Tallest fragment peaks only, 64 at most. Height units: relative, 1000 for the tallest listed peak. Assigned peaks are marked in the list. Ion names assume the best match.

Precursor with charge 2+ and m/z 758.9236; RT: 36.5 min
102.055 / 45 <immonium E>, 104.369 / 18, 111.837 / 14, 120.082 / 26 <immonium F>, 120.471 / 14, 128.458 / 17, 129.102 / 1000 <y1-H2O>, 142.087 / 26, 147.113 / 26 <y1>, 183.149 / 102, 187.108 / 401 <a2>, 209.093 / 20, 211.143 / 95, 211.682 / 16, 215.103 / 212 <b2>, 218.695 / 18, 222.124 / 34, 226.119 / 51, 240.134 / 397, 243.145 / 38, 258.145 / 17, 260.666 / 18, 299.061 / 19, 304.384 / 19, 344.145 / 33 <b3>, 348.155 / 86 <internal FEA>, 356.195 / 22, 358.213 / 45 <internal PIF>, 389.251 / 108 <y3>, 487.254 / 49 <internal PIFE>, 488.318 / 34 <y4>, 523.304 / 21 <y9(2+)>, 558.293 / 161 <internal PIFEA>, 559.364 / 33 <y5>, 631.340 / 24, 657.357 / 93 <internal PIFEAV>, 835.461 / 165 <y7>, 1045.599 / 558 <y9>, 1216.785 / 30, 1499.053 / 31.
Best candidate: DVEKPIFEAVNKK
Estimated confidence: 99%
PTMs: none
Intensity explained: 75%
Bond coverage: 8 of 12
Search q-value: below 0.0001
Measured neutral mass: 1515.833 Da
Order taken from the database: D1-V2, P5-I6, F7-E8, N11-K12

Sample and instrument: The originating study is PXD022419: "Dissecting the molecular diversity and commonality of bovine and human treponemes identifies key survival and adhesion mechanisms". Sample conditions: material: cell pellet. Cleavage enzyme: trypsin. What were the spectra measured on? Q Exactive.